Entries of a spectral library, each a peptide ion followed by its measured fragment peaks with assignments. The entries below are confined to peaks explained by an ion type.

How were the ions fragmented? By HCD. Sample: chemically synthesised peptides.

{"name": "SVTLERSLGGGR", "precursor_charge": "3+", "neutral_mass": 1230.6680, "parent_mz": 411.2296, "ms2": [[112.09,14,"immonium R-NH3"],[158.09,21,"y1-NH3"],[159.11,557,"a2"],[175.12,33,"y1"],[187.11,85,"b2"],[187.14,119,"int TL-CO"],[215.14,37,"int TL"],[289.16,11,"y3"],[329.16,16,"y4-NH3"],[346.18,71,"y4"],[351.70,78,"y7 2+"],[407.22,12,"y8-H2O 2+"],[407.71,12,"y8-NH3 2+"],[416.22,107,"y8 2+"],[459.27,26,"y5"],[464.25,12,"y9-NH3 2+"],[472.77,162,"y9 2+"],[500.28,15,"int TLER"],[514.29,42,"y10-H2O 2+"],[514.78,45,"y10-NH3 2+"],[523.29,1000,"y10 2+"],[528.28,60,"y6-H2O"],[546.30,74,"y6"],[563.82,17,"y11-H2O 2+"],[572.83,17,"y11 2+"],[685.37,32,"y7-NH3"],[814.42,78,"y8-NH3"]]}
Certainty: secure, 99%

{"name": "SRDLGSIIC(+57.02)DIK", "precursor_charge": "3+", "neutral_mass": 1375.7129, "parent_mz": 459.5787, "ms2": [[129.10,1000,"y1-H2O"],[130.09,374,"y1-NH3"],[147.11,836,"y1"],[242.18,133,"y2-H2O"],[260.20,371,"y2"],[529.28,115,"b5"],[535.25,359,"y4"],[588.31,149,"a6"],[598.29,137,"b6-H2O"],[616.30,379,"b6"],[648.34,154,"y5"],[701.39,246,"a7"],[729.39,95,"b7"]]}
Certainty: secure, 99%

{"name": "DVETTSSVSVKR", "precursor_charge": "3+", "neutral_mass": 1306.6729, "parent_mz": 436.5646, "ms2": [[161.09,23,"int TS-CO"],[171.08,19,"int TS-H2O"],[175.11,25,"int TT-CO"],[175.12,76,"y1"],[185.09,78,"int TT-H2O"],[187.11,1000,"a2"],[189.09,21,"int TS"],[203.10,87,"int TT"],[213.09,60,"int ET-H2O"],[215.10,136,"b2"],[231.10,30,"int ET"],[245.16,18,"y4 2+"],[294.69,21,"y5 2+"],[303.21,50,"y2"],[338.21,50,"y6 2+"],[381.73,107,"y7 2+"],[402.28,41,"y3"],[423.25,23,"y8-H2O 2+"],[432.25,100,"y8 2+"],[482.77,67,"y9 2+"],[489.31,292,"y4"],[538.29,117,"y10-H2O 2+"],[547.30,48,"y10 2+"],[588.38,149,"y5"],[675.41,200,"y6"],[744.44,14,"y7-H2O"],[762.45,266,"y7"],[863.49,132,"y8"]]}
Certainty: secure, 99%